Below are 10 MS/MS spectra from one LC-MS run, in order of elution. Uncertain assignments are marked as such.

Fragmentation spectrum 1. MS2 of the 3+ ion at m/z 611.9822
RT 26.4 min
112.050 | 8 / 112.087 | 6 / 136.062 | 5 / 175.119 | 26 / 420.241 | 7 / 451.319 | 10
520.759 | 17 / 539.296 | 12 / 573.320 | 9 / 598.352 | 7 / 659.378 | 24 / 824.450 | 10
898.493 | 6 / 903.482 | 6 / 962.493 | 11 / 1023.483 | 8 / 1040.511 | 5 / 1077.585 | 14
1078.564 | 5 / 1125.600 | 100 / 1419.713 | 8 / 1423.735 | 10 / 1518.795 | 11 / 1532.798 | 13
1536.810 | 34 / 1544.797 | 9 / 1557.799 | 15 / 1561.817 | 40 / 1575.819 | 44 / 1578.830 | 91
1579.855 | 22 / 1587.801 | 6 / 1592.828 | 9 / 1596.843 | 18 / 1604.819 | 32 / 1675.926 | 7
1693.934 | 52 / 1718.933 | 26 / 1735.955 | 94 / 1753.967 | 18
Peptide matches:
#1 [+304.2071]-DRT[+79.9663]PEEK[+304.2071]DR (secure, 99%)
Peak labels: y1 175.12; y6 1077.59; y6^2+ 539.30; b1 420.24; b7 1544.80; b3-H3PO4 659.38; imm R-NH3 112.09

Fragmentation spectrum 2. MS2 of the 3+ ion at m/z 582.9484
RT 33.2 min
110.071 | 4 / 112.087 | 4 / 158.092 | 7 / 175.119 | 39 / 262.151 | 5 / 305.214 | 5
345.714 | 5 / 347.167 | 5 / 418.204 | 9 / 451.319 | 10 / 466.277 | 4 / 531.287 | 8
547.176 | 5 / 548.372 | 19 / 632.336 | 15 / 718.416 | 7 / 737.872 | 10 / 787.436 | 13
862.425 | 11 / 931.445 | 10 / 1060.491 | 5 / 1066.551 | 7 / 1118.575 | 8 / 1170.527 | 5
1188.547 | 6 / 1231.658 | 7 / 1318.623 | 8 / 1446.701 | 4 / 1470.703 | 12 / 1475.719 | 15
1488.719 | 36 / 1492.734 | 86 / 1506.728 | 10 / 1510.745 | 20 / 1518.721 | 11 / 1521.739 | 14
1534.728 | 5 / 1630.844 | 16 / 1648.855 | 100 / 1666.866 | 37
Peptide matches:
#1 [+304.2071]-RQES[+79.9663]TETLAGDR (probable, 95%)
Peak labels: y1 175.12; y3 347.17; y4 418.20; y5 531.29; y6 632.34; y8 862.43; b3 718.42; y1-NH3 158.09; y9-H3PO4 931.45; y10-H3PO4 1060.49; y11-H3PO4 1188.55; b4-H3PO4 787.44; b7-H3PO4 1118.58; b8-H3PO4 1231.66; b11-H3PO4^2+ 737.87; imm R-NH3 112.09; intact tag 305.21

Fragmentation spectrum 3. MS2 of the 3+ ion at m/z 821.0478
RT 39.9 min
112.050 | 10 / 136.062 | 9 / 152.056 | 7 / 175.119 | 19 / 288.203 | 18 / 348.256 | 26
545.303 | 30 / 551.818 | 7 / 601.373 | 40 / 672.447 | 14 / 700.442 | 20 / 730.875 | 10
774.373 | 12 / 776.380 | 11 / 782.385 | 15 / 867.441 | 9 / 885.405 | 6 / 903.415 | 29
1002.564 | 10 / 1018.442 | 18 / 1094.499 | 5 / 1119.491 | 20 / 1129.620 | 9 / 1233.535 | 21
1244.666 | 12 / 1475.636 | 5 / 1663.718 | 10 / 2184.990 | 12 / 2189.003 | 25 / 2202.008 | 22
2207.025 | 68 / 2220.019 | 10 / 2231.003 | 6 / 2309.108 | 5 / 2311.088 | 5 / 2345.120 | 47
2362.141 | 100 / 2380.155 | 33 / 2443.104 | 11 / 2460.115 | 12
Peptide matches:
#1 [+304.2071]-RAS[+79.9663]VSTNQNTDENDQELR (secure, 98%)
Peak labels: y1 175.12; y2 288.20; y4 545.30; y6 774.37; y7 903.42; y8 1018.44; y9 1119.49; y10 1233.54; y12 1475.64; y14 1663.72; y7-H2O 885.41; b3-H3PO4 601.37; b4-H3PO4 700.44; b5-H2O 867.44; b7-H3PO4 1002.56; b9-H3PO4 1244.67; b11-H3PO4^2+ 730.88

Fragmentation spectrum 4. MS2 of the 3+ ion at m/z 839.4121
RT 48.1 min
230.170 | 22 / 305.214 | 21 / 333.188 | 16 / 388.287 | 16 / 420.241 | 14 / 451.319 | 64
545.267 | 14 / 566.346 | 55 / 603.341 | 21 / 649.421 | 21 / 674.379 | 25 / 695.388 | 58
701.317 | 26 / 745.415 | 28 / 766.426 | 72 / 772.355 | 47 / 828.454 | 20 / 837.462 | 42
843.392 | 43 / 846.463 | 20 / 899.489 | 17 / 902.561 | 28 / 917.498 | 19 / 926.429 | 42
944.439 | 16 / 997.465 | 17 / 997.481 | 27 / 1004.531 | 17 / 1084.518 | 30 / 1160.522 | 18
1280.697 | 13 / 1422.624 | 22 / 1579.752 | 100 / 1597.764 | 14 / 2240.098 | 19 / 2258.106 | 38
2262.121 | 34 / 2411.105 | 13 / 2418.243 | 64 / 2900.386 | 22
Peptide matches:
#1 [+304.2071]-K[+304.2071]ETES[+79.9663]DQDDEAEK[+304.2071] (uncertain, 50%)
#2 [+304.2071]-K[+304.2071]ET[+79.9663]ESDQDDEAEK[+304.2071] (outside chance, 10%)
These differ only in where the modification sits.
Peak labels, taking the likeliest candidate: y1 451.32; b6-H3PO4 1280.70; intact tag 305.21

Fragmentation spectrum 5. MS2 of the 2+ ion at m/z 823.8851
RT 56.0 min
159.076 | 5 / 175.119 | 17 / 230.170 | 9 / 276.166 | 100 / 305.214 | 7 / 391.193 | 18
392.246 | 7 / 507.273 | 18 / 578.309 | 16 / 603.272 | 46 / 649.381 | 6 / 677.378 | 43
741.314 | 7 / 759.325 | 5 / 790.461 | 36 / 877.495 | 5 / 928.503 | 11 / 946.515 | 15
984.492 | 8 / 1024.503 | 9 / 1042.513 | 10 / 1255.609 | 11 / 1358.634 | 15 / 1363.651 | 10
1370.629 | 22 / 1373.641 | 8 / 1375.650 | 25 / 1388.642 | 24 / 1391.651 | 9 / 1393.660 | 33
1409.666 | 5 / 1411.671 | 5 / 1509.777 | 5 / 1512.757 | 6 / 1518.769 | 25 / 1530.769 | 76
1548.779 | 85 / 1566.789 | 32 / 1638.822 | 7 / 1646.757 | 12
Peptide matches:
#1 [+304.2071]-SDAVISS[+79.9663]PDDTR (secure, 99%)
Peak labels: y1 175.12; y2 276.17; y3 391.19; y5 603.27; b1 392.25; b2 507.27; b3 578.31; b4 677.38; b5 790.46; b6 877.50; y7-H3PO4 759.33; y10-H3PO4 1042.51; b7-H3PO4 946.52; a4 649.38; p 1646.76; intact tag 305.21

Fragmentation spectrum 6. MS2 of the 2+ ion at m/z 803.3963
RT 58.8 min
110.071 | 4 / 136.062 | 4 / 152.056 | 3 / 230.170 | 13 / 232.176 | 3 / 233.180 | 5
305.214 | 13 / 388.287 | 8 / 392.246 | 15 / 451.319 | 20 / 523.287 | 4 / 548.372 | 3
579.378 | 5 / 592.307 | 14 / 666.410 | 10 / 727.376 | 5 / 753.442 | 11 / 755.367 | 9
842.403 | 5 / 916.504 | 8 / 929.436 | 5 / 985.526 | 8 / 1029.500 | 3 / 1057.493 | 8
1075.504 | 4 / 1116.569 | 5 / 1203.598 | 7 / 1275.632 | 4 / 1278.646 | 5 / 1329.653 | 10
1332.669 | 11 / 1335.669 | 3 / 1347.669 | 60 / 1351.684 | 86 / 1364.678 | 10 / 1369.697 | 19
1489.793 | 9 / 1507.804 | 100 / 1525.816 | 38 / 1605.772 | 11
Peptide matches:
#1 [+304.2071]-SMS[+79.9663]YSSQK[+304.2071] (secure, 99%)
Peak labels: y1 451.32; y2 579.38; y3 666.41; y4 753.44; y5 916.50; b1 392.25; b2 523.29; y6-H3PO4 985.53; y7-H3PO4 1116.57; b3-H3PO4 592.31; b4-H3PO4 755.37; b5-H3PO4 842.40; b6-H3PO4 929.44; b7-H3PO4 1057.49; p 1605.77; intact tag 305.21

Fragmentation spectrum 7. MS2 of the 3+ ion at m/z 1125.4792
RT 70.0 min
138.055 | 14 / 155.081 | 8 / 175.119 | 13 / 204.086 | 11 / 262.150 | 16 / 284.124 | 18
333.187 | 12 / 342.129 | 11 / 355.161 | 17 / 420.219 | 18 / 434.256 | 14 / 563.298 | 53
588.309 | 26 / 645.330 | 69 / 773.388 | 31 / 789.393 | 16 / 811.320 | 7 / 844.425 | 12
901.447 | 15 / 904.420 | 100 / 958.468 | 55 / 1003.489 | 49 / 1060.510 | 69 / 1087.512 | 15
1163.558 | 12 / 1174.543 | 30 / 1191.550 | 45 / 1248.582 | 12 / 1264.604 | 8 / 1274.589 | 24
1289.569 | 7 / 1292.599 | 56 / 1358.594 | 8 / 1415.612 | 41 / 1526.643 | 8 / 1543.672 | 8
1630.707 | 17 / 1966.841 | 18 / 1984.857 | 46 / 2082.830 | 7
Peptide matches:
#1 [+304.2071]-EEPEDVGMTPGEASQGS[+79.9663]DSEGGAQGPASASR (secure, 98%)
Peak labels: y1 175.12; y2 262.15; y3 333.19; y4 420.22; y6 588.31; y7 645.33; y8 773.39; y9 844.43; y10 901.45; y11 958.47; y12 1087.51; y13 1174.54; y14 1289.57; y22 2082.83; b1 434.26; b2 563.30; b4 789.39; b5 904.42; b6 1003.49; b7 1060.51; b8 1191.55; b9 1292.60; y15-H3PO4 1358.59; y16-H3PO4 1415.61; y17-H3PO4 1543.67; y18-H3PO4 1630.71; y22-H3PO4 1984.86; b9-H2O 1274.59; a8 1163.56; a9 1264.60; internal PG 155.08; internal PGE 284.12; internal PED 342.13; internal PGEA 355.16

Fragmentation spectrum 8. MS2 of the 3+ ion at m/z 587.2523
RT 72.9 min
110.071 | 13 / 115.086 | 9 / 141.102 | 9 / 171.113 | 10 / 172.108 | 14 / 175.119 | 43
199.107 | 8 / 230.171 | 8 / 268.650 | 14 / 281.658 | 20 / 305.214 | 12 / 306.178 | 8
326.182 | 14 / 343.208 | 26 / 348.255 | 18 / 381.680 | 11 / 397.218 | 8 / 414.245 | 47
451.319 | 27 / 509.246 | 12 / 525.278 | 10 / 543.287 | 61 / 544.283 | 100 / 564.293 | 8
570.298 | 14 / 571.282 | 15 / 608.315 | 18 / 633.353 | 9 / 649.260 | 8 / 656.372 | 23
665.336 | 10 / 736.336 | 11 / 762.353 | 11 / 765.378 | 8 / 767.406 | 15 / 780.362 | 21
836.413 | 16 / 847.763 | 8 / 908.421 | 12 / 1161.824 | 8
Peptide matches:
#1 [+42.0106]-S[+79.9663]RATS[+79.9663]VGDQLEAPAR (uncertain, 45%)
#2 [+42.0106]-SRAT[+79.9663]S[+79.9663]VGDQLEAPAR (outside chance, 35%)
#3 [+42.0106]-S[+79.9663]RAT[+79.9663]SVGDQLEAPAR (outside chance, 10%)
These differ only in where the modification sits.
Peak labels, taking the likeliest candidate: y1 175.12; y3 343.21; y3^2+ 172.11; y4 414.25; y5 543.29; y6 656.37; y3-NH3 326.18; y4-NH3 397.22; y5-H2O 525.28; y7-NH3 767.41

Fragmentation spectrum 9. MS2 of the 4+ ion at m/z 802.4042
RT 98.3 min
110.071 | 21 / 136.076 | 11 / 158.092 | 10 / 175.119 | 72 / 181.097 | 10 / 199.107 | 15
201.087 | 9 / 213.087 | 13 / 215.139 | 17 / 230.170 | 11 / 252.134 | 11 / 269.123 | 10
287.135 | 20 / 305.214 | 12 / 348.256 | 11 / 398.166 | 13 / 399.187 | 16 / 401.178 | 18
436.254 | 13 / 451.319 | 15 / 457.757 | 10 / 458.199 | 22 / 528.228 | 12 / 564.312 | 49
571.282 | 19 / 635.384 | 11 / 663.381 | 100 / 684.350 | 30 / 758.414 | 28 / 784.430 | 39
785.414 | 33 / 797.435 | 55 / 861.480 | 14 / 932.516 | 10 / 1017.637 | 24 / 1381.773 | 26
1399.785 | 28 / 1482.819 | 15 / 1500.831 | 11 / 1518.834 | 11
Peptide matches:
#1 [+304.2071]-MQVPTAEEMSSLTPESS[+79.9663]PELAK[+304.2071]R (favoured, 65%)
#2 [+304.2071]-MQVPTAEEMSSLTPES[+79.9663]SPELAK[+304.2071]R (outside chance, 20%)
These differ only in where the modification sits.
Peak labels, taking the likeliest candidate: y1 175.12; y6 1017.64; b1 436.25; b2 564.31; b3 663.38; b5 861.48; b6 932.52; y1-NH3 158.09; y10-H3PO4 1399.79; y11-H3PO4 1500.83; a3 635.38; internal PTAE 399.19; internal PTAEE 528.23; intact tag 305.21

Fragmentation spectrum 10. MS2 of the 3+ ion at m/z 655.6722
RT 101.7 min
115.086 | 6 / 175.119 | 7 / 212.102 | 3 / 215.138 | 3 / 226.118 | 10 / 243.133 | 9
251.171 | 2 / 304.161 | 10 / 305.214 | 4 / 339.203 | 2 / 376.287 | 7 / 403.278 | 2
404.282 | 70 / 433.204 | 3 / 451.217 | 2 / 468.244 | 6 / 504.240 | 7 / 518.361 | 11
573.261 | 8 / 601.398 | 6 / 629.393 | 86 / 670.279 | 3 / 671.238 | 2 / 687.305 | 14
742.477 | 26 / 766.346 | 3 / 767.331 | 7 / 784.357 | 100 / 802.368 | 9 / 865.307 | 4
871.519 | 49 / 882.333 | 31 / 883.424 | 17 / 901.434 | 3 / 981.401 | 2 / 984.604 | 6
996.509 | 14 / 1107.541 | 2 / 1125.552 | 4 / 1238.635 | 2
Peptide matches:
#1 [+304.2071]-VPQLEIVPNS[+79.9663]AEER (secure, 99%)
Peak labels: y1 175.12; y2 304.16; y3 433.20; y4 504.24; y5 671.24; y7 882.33; y8 981.40; b1 404.28; b3 629.39; b4 742.48; b5 871.52; b6 984.60; y5-H3PO4 573.26; y6-H3PO4 687.31; y7-H3PO4 784.36; y7-NH3 865.31; y8-H3PO4 883.42; y9-H3PO4 996.51; y10-H3PO4 1125.55; y11-H3PO4 1238.64; a1 376.29; a3 601.40; internal PN 212.10; internal LE-CO 215.14; internal PQ 226.12; internal LE 243.13; internal PQL 339.20; internal PQLE 468.24; intact tag 305.21

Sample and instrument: The analysed material came from Rattus norvegicus. Conditions of this sample: material: hippocampus; time: aged (70 weeks old at start); extract: phosphopeptide enrichment; tmt mix: ethanol gavage and water gavage rats; fraction: 11. The digesting enzyme was trypsin. Measurements were performed with Q Exactive HF as the instrument.